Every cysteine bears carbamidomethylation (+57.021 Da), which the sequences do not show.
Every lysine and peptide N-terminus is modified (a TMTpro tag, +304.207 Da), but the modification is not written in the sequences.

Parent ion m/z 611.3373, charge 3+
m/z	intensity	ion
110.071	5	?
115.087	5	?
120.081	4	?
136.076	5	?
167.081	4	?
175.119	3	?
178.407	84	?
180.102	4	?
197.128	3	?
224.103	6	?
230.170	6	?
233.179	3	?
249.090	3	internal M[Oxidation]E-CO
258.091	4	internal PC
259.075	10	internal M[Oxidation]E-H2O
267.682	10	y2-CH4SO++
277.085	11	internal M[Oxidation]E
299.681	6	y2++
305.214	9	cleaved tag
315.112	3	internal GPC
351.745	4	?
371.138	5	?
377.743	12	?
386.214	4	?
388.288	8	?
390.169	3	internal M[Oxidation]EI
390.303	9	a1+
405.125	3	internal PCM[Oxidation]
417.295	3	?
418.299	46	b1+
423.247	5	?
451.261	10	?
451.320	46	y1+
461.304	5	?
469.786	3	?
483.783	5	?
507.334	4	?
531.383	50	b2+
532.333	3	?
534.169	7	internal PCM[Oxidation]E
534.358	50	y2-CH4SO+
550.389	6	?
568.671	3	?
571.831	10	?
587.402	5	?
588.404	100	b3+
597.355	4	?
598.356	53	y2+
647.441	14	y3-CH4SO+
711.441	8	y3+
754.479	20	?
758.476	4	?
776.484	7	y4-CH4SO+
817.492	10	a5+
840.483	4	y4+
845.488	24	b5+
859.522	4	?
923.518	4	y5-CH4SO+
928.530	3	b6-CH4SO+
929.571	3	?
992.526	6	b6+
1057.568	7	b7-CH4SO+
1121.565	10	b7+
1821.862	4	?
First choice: LLGPCM[Oxidation]EIM[Oxidation]K - 99%
Modified residues: oxidation on M6 and oxidation on M9
Calculated monoisotopic mass: 1830.9903 Da
Mass error: -0.1 ppm
Matched intensity: 66%
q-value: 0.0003
Species: Homo sapiens

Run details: Taxonomy: Homo sapiens. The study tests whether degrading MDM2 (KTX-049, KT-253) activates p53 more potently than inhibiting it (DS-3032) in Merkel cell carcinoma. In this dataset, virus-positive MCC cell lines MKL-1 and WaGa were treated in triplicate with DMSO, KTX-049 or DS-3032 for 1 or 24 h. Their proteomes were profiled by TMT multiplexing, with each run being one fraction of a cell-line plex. The sample was digested using trypsin. Fragment spectra were generated by HCD and measured on Orbitrap Fusion Lumos.